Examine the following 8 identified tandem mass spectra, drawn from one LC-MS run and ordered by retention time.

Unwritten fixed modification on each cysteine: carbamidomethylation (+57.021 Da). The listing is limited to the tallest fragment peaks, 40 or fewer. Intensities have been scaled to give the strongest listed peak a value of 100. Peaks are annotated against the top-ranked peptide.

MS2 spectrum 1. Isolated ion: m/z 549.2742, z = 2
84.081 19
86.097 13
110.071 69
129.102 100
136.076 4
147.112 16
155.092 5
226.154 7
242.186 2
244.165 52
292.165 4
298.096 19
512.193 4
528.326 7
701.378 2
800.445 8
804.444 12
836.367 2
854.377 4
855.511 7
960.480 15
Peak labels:
- y1, 147.112
- y2, 244.165
- y7, 701.378
- y8, 800.445
- y9, 960.480
- b2, 298.096
- b4, 512.193
- b8, 854.377
- y1-18, 129.102
- y2-18, 226.154
- b8-18, 836.367
- Imm-K-17, 84.081
- Imm-L/I, 86.097
- Imm-H, 110.071
Proposed sequence: HCVDIASAPK [confident, 99%]

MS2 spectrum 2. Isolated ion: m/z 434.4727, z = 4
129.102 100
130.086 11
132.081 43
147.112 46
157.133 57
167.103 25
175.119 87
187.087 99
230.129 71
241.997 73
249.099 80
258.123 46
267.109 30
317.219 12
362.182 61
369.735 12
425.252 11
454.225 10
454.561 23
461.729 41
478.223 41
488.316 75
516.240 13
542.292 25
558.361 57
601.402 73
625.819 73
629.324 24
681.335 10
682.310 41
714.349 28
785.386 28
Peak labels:
- y1, 175.119
- y4, 478.223
- y7, 785.386
- y8(2+), 461.729
- y12(2+), 625.819
- b2, 258.123
- b7, 714.349
- b12(2+), 629.324
- y13-17(2+), 681.335
- a2, 230.129
Proposed sequence: AWVQGTAVHAHVSTDR [fairly confident, 90%]

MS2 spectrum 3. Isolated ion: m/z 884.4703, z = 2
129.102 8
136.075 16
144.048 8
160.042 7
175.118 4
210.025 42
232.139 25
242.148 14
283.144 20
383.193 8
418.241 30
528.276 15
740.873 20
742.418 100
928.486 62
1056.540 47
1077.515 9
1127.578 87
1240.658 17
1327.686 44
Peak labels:
- y1, 175.118
- y2, 232.139
- y4, 418.241
- y7, 742.418
- y9, 928.486
- y10, 1056.540
- y11, 1127.578
- y12, 1240.658
- y13, 1327.686
- b3, 242.148
- b6, 528.276
Proposed sequence: AIGAQSLAQGEPQVSVGR [confident, 99%]

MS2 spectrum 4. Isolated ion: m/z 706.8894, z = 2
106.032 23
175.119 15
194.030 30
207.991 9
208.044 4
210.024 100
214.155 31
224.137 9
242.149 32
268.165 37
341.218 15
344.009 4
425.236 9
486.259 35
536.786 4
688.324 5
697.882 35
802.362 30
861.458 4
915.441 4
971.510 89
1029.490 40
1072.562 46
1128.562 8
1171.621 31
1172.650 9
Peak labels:
- y1, 175.119
- y8, 971.510
- y8(2+), 486.259
- y9, 1072.562
- y9(2+), 536.786
- y10, 1171.621
- b2, 242.149
- b3, 341.218
- b2-18, 224.137
- b4-17, 425.236
- a2, 214.155
- precursor-18(2+), 697.882
Proposed sequence: QLVTPDDDLLKR [fairly confident, 90%]
Apparently also in the isolation window: ATIVNLNASPEER, 2+, precursor 707.37. Ions: y6 688.324, y7 802.362, y9 1029.490, y10 1128.562

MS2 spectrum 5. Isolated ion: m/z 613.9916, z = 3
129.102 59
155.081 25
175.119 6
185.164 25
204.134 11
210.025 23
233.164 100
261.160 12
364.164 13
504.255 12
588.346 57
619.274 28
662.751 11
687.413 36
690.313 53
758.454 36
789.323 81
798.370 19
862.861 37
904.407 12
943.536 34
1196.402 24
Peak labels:
- y1, 175.119
- y5, 588.346
- y6, 687.413
- y7, 758.454
- y9, 943.536
- b8, 798.370
Proposed sequence: QAQGGVEQVGQAVTALQR [fairly confident, 90%]

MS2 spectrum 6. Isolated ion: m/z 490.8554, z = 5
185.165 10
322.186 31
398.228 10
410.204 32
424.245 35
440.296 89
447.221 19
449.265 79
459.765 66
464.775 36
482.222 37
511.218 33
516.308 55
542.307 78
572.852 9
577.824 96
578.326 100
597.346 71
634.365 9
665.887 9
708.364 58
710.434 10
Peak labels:
- y5, 597.346
- y6, 710.434
- y7(2+), 424.245
- y8(2+), 459.765
- y9(2+), 516.308
- y10(2+), 572.852
- y12(2+), 665.887
- b9(2+), 511.218
- LAH internal, 322.186
Proposed sequence: APNNQHCAQVGELLAHIHLATR [fairly confident, 90%]

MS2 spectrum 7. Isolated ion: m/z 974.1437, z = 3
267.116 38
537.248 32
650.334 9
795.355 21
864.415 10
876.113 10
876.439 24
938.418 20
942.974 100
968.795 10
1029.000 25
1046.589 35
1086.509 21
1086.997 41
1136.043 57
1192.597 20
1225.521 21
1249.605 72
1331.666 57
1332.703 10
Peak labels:
- y9, 1046.589
- y16(2+), 942.974
- y18(2+), 1029.000
- y19(2+), 1086.509
- y20(2+), 1136.043
- y21(2+), 1192.597
- y22(2+), 1249.605
- b4, 537.248
- b5, 650.334
- b7, 864.415
- b13(2+), 795.355
- a2, 267.116
Proposed sequence: MYKNIVDGDHRMEPGMPESFNVLIK [fairly confident, 90%]

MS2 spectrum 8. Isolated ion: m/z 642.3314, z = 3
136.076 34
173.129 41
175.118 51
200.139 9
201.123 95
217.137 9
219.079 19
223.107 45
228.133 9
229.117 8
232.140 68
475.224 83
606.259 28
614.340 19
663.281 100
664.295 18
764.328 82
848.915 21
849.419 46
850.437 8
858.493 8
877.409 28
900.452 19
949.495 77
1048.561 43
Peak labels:
- y1, 175.118
- y2, 232.140
- y5, 475.224
- y6, 606.259
- y7, 663.281
- y8, 764.328
- y9, 877.409
- b8, 850.437
- b9, 949.495
- b10, 1048.561
- a2, 223.107
- LS-28 internal, 173.129
- LS internal, 201.123
- Imm-Y, 136.076
Proposed sequence: SYGDKVLSVVLTGMGADGR [confident, 99%]

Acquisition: The sample was obtained from Pseudomonas putida KT2440. Digestion of the proteins employed trypsin. The peptides were measured on LTQ Orbitrap XL.